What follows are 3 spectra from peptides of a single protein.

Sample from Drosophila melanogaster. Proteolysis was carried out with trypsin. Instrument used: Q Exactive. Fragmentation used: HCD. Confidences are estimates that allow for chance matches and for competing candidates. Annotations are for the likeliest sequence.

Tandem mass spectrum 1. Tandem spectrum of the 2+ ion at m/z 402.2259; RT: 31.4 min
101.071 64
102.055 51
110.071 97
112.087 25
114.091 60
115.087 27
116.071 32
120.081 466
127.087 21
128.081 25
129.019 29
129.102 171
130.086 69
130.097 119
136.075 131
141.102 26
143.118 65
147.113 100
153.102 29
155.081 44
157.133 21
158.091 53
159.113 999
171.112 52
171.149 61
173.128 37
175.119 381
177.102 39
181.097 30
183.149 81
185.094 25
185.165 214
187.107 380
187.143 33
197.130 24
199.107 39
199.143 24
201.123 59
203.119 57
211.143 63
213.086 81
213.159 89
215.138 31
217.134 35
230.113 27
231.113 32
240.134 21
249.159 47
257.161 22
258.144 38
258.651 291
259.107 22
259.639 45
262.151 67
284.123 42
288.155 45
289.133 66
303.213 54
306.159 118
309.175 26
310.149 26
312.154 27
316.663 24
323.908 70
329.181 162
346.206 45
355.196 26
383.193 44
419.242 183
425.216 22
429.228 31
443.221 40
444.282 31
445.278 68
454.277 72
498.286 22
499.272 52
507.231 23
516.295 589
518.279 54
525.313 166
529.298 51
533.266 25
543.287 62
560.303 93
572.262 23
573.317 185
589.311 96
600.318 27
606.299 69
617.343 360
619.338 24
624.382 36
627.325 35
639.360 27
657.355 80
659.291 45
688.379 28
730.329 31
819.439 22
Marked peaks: y1 +R (175.119), y2 +M (306.159), y3 +I (419.242), y4 +P (516.295), y4^2 (258.651), y5 +T (617.343), y5^2 (309.175), b2 +SV (187.107), b3 +T (288.155), b5 +PI (498.286), y1-NH3 (158.091), y2-NH3 (289.133), y4-NH3 (499.272), y5-NH3 (600.318), a2 (159.113), int(TP-CO) (171.112), int(VT-CO) (173.128), int(TP-H2O) (181.097), int(PI-CO) (183.149), int(TP) (199.107), int(VT) (201.123), int(PI) (211.143), imm(R-NH3) (112.087)
Ranking:
- SVTPIMR | 99%

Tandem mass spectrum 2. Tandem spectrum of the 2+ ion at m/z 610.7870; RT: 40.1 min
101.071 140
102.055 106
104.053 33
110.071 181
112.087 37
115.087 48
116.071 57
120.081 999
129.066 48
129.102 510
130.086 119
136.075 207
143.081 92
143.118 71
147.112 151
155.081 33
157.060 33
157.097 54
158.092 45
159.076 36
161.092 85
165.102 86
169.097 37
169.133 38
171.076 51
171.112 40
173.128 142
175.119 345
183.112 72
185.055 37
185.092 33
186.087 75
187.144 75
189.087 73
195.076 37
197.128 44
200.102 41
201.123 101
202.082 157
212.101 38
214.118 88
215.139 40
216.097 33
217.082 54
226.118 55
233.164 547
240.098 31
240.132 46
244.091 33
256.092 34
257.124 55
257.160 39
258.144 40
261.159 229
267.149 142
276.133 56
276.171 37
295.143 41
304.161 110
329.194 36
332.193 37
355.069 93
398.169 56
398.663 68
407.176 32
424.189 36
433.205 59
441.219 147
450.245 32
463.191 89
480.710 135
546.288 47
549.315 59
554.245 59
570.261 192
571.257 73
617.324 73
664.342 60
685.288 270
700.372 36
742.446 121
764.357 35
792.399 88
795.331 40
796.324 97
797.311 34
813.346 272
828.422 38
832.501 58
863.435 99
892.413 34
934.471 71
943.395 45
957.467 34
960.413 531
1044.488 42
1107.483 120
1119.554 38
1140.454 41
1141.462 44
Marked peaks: y1 +R (175.119), y2 +E (304.161), y3 +H (441.219), y4 +E (570.261), y5 +D (685.288), y6 +Q (813.346), y6^2 (407.176), y7 +F (960.413), y7^2 (480.710), y8 +F (1107.483), y8^2 (554.245), b2 +IF (261.159), y1-NH3 (158.092), y3-NH3 (424.189), y6-H2O (795.331), y6-NH3 (796.324), y6-H2O^2 (398.169), y6-NH3^2 (398.663), y7-NH3 (943.395), a2 (233.164), int(QD-CO) (216.097), int(QD) (244.091), int(FF-CO) (267.149), int(FQ) (276.133), int(FF) (295.143), imm(Q) (101.071), imm(E) (102.055), imm(H) (110.071), imm(R-NH3) (112.087), imm(F) (120.081)
Ranking:
- IFFQDEHER | 99%

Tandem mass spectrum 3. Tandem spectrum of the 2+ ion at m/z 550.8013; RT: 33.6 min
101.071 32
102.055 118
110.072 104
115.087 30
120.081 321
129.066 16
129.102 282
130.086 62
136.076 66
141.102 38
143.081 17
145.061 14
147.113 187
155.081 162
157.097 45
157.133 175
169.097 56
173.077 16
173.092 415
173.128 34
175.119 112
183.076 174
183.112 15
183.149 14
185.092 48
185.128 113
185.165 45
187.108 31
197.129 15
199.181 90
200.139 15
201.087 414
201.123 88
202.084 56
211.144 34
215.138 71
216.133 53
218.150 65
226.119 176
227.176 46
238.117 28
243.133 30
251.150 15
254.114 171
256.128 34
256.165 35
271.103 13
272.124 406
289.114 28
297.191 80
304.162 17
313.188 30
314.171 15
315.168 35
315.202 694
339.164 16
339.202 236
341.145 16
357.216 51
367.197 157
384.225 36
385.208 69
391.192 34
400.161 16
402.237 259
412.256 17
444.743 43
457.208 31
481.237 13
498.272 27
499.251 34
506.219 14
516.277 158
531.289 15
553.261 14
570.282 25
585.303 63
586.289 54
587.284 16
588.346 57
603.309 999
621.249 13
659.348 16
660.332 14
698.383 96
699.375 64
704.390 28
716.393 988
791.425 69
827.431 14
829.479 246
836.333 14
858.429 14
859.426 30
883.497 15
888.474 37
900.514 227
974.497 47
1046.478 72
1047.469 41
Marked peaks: y1 +K (147.113), y2 +A (218.150), y3 +P (315.202), y4 +S (402.237), y5 +N (516.277), y6 +S (603.309), y7 +L (716.393), y8 +L (829.479), y9 +A (900.514), b2 +EA (201.087), b3 +A (272.124), b4 +L (385.208), y1-H2O (129.102), y1-NH3 (130.086), y2-H2O (200.139), y2-NH3 (201.123), y3-H2O (297.191), y4-H2O (384.225), y5-NH3 (499.251), y6-H2O (585.303), y6-NH3 (586.289), y7-H2O (698.383), b2-H2O (183.076), b3-H2O (254.114), b4-H2O (367.197), a1 (102.055), a2 (173.092), a4 (357.216), int(AA-CO) (115.087), int(PA-CO) (141.102), int(AA) (143.081), int(SP-CO) (157.097), int(AL-CO) (157.133), int(PA) (169.097), int(SP) (185.092), int(AL) (185.128), int(LL-CO) (199.181), int(SN) (202.084), int(LL) (227.176), int(SPA-H2O) (238.117), int(SPA) (256.128), int(AAL) (256.165), int(SNS-H2O) (271.103), int(SNS) (289.114), int(LSN) (315.168)
Ranking:
- EAALLSNSPAK | 99%

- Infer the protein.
  RE33408p (egl, Q7YU43).

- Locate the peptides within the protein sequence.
  SVTPIMR (945-951), IFFQDEHER (978-986), EAALLSNSPAK (989-999).

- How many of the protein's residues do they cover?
  Sequence coverage: 27/1004 residues, 3%.